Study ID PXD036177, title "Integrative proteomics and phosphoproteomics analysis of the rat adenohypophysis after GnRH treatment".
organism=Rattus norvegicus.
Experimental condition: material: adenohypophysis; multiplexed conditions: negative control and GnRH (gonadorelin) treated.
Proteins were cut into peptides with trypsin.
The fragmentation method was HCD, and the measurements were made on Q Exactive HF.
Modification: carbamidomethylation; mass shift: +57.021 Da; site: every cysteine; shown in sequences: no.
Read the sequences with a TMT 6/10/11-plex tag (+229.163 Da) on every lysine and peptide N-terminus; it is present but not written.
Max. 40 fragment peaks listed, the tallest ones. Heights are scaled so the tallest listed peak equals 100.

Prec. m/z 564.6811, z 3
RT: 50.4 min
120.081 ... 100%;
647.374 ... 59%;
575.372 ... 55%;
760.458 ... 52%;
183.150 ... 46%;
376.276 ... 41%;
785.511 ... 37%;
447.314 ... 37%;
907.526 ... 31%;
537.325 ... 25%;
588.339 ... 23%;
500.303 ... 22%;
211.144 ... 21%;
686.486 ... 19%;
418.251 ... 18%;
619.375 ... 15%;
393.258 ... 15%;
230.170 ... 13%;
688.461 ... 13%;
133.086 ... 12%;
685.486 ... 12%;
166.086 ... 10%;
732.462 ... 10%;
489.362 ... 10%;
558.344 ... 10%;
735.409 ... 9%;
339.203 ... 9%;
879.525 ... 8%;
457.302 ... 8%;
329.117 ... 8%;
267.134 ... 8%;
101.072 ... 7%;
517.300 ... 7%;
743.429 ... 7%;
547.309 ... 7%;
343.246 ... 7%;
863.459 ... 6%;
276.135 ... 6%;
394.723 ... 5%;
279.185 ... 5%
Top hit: GVNFLFPIQAK
P(correct): 99%
Modified residues: only the fixed ones
Formula: C76[13C]8H132N16[15N]2O18
Mass error: +2.3 ppm
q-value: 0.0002
Order not fixed by the main ion series: G1-N3
Annotation: 101.072 is imm. Q, 120.081 is imm. F, 183.150 is PI-CO internal, 211.144 is PI internal, 230.170 is tag ion, 339.203 is PIQ internal, 376.276 is y1, 393.258 is y5(2+), 447.314 is y2, 500.303 is b3, 558.344 is y3-NH3, 575.372 is y3, 619.375 is a4, 647.374 is b4, 688.461 is y4, 732.462 is a5, 743.429 is b5-NH3, 760.458 is b5, 785.511 is y5, 879.525 is a6, 907.526 is b6